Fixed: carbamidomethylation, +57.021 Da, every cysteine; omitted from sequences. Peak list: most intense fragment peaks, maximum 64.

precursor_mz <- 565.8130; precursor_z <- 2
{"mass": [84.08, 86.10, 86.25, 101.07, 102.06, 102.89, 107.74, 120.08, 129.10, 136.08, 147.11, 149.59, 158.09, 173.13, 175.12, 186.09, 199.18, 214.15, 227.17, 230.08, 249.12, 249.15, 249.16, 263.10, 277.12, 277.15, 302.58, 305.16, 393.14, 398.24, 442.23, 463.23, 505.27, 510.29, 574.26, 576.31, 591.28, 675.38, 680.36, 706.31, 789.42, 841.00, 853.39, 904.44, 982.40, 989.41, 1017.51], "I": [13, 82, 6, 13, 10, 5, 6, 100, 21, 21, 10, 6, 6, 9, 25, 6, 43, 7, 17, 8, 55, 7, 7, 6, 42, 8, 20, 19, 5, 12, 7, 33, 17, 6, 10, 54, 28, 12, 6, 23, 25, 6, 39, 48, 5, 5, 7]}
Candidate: ILDNVAGSSVR (very high)
Modifications: none
Formula: C47H83N15O17
Calculated monoisotopic mass: 1129.6091 Da
Share of listed intensity explained: 36%
Cleavages seen: 6 of 10
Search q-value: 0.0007
Organism: Aspergillus brasiliensis
Measured neutral mass: 1129.611 Da
Assignments: 175.12 (y1+), 505.27 (y5+), 576.31 (y6+), 675.38 (y7+), 789.42 (y8+), 904.44 (y9+), 227.17 (b2+), 158.09 (y1-NH3+), 199.18 (a2+), 442.23 (internal-LDNV), 86.10 (Imm-L/I)

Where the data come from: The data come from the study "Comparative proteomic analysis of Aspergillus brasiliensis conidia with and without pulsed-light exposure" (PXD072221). The biological source of the sample is Aspergillus brasiliensis CBS 101740. For digestion, trypsin was used. Measurements were performed with Q Exactive HF as the instrument.